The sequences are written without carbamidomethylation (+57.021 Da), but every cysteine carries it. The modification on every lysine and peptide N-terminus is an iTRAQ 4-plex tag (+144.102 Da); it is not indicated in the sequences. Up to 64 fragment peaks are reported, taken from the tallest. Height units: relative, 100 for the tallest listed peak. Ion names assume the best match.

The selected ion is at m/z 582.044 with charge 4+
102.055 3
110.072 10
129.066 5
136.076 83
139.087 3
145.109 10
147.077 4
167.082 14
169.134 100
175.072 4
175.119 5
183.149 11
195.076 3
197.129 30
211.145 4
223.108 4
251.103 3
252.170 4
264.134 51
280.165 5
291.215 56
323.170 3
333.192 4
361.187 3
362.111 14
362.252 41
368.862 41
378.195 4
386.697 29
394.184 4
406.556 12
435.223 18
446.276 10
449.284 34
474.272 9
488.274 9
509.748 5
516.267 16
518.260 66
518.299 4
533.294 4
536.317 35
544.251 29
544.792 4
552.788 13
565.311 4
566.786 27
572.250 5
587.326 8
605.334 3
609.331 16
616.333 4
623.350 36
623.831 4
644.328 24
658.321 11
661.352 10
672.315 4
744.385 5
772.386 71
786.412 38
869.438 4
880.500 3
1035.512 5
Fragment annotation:
int. PV-CO 169.134
Y immonium 136.076
b5 772.386
b8-H3PO4 2+ 518.260
y1 291.215
y2 362.252
y6 786.412
y5 623.350
y4 536.317
y3 449.284
int. PV 197.129
b5 2+ 386.697
b9-H3PO4 2+ 566.786
b4 644.328
b6 2+ 435.223
b3 516.267
int. PPS[+79.9663] 362.111
int. PL-CO 183.149
whole tag 145.109
H immonium 110.072
a3 488.274
b8-H3PO4 1035.512
int. PPS[+79.9663]PL 572.250
a4 616.333
int. YS-CO 223.108
b10 2+ 672.315
b6 869.438
int. SS-CO 147.077
int. HQQ 394.184
int. PL 211.145
int. SS 175.072
int. YS 251.103
y5-H2O 605.334
int. QPP 323.170
Candidate: YAHQQPPS[+79.9663]PLPVYSSSAK 99%
Matched intensity: 73%
Protein: Paxillin (Pxn, Q8VI36)
Organism: Mus musculus
Measured neutral mass: 2324.147 Da
Stretches of unproven order: Y1-H3, P7-L10, P11-V12

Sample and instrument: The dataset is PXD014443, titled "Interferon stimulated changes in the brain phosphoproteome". Source organism: Mus musculus. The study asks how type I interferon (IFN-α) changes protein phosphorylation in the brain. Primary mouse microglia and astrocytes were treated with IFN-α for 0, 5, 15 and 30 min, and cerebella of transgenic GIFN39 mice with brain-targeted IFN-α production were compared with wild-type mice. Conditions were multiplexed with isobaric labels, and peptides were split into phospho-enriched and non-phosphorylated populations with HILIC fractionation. Sample conditions: material: primary astrocytes; extract: singly phosphorylated peptides; fraction: 2. Protein digestion was performed with trypsin. The spectra were recorded on Q Exactive.